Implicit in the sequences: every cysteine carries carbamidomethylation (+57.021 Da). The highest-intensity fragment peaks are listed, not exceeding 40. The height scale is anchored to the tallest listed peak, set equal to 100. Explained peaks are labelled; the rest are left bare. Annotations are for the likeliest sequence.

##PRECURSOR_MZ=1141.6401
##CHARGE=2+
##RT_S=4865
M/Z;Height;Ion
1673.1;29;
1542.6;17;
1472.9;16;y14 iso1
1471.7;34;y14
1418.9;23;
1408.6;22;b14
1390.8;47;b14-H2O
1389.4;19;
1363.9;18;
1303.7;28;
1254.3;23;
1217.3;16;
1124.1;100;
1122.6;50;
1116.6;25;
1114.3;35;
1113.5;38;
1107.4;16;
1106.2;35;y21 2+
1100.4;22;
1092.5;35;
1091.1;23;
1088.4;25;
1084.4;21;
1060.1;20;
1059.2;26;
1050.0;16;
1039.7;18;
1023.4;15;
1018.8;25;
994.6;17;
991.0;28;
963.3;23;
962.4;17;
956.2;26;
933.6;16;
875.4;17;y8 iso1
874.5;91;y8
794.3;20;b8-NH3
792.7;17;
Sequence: AVVNIISNPVNSTVPIAAEVFK
Assignment confidence: 0.60
Competing matches: none of these (0.40)
Observed mass: 2281.266 Da

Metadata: Only two runs are present: one labelled as a control and one labelled 'PDSSalt', probably a salt treatment or a different sample type. enzyme=trypsin. How were the ions fragmented? By CID. Low-resolution MS/MS; allow 0.5 m/z on fragment masses.